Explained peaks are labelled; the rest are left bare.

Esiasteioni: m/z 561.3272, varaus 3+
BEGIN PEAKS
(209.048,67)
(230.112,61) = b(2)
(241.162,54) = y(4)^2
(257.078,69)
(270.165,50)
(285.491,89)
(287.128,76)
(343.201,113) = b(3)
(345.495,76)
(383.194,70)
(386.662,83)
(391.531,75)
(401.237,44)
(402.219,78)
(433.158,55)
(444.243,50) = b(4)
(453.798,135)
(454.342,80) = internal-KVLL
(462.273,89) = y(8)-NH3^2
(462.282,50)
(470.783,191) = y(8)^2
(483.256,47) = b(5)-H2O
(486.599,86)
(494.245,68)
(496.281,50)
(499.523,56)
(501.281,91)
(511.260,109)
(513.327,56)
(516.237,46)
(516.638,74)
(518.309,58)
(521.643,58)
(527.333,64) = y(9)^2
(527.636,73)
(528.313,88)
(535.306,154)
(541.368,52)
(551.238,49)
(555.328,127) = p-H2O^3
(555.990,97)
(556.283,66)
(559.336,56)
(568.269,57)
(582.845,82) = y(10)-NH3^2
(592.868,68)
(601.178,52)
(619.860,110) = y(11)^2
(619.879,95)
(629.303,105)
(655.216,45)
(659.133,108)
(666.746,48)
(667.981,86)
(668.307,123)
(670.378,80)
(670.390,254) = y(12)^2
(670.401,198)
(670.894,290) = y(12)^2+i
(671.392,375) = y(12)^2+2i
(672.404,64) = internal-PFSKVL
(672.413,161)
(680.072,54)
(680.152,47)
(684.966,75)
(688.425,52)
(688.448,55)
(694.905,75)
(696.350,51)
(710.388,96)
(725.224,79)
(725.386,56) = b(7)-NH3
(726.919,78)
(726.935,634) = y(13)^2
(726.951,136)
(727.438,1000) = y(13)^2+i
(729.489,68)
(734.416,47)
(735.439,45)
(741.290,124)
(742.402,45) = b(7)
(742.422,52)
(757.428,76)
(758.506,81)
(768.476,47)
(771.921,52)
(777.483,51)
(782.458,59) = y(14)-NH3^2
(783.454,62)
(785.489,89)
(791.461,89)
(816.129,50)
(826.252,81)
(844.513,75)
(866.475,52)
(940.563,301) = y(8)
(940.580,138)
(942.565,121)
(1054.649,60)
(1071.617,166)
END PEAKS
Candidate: TQLTGQLPFSKVLLH 0.90
Modified residues: none
Formula: C78H128N20O21
Calculated mass: 1680.9563 Da
Matched intensity: 41%
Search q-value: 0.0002
Protein: Valine--tRNA ligase, mitochondrial (Vars2, Q3U2A8)
Residues: 635-649
Observed mass: 1680.960 Da

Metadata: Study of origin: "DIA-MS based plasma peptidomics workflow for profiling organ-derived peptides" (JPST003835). Biological source: Mus musculus. Recorded for this sample: material: liver; extract: endogenous peptide extract. The peptides were not produced by a protease digestion step. Instrument: timsTOF HT.